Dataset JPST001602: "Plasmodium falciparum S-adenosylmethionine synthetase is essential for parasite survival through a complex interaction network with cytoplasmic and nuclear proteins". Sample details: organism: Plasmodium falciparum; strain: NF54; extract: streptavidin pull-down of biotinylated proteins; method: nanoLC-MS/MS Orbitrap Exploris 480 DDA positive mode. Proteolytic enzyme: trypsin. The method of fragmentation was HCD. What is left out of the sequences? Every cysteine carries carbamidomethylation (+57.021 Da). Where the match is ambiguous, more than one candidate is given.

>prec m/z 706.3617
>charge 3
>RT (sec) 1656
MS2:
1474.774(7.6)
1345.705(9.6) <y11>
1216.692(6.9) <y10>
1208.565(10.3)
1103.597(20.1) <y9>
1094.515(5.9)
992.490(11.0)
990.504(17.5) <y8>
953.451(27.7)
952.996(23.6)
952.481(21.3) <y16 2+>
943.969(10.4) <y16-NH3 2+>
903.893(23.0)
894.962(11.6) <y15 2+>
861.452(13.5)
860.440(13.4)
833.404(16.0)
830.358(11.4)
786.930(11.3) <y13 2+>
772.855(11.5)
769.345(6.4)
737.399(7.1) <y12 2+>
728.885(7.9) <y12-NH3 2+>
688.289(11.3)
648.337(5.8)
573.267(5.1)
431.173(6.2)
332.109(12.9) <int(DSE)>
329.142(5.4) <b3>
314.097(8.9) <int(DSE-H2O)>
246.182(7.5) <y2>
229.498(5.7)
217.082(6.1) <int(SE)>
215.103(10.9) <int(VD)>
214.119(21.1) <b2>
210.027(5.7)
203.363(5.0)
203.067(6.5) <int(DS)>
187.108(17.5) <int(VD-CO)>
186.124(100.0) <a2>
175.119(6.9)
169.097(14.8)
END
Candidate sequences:
  NVDSEVQEIIDEKDEKVK: 0.99
Calculated mass: 2116.0536 Da
Precursor mass error: +4.6 ppm
Intensity explained: 56%
Observed mass: 2116.063 Da
Stretches of unproven order: N1-V2, S4-E5, D11-K16, V17-K18